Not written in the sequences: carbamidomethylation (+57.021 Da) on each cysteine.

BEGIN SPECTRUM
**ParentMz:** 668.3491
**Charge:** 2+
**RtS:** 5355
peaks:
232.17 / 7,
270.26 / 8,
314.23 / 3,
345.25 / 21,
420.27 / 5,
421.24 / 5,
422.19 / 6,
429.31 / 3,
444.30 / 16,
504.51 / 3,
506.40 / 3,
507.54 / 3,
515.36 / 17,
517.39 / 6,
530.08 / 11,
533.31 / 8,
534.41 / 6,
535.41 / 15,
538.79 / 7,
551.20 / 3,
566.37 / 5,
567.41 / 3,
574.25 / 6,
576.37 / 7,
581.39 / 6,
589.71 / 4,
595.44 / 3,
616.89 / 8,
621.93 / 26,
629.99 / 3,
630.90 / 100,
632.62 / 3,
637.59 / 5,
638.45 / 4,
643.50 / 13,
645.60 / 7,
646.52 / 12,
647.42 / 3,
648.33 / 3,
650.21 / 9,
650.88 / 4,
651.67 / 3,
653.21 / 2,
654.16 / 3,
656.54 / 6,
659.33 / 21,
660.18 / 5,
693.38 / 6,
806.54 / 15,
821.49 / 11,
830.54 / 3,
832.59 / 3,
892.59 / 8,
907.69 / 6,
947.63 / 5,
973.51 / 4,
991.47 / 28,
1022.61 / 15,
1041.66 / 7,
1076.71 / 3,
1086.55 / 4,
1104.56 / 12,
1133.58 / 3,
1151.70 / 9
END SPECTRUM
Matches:
- ALEDTYQAVLRG, confident
Elemental formula: C58H94N16O20 | Monoisotopic mass: 1334.6830 Da | Mass error: +0.5 ppm | Protein: Phenylalanine--tRNA ligase beta subunit (pheT, P17922) | Residues: 793-804 | Protein's organism: Bacillus subtilis | Measured neutral mass: 1334.684 Da | Residues the ladder does not order: A1-L2
Fragment annotation:
  232.17 y2
  314.23 b3
  345.25 y3
  429.31 b4
  444.30 y4
  515.36 y5
  530.08 b5
  576.37 y10 2+
  630.90 b11 2+
  643.50 y6
  659.33 prec-H2O 2+
  693.38 b6
  806.54 y7
  821.49 b7
  892.59 b8
  973.51 b9-H2O
  991.47 b9
  1022.61 y9
  1086.55 b10-H2O
  1104.56 b10
  1133.58 y10-H2O
  1151.70 y10

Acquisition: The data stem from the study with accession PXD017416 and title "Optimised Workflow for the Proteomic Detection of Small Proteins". The sample was taken from Bacillus subtilis subsp. subtilis str. 168. Conditions of this sample: strain: 168 trp+; material: cells; extract: Lys-C digest; method: LTQ Orbitrap Elite, CID. Fragmentation method: CID. Fragment masses are of low resolution, good to about 0.5 m/z.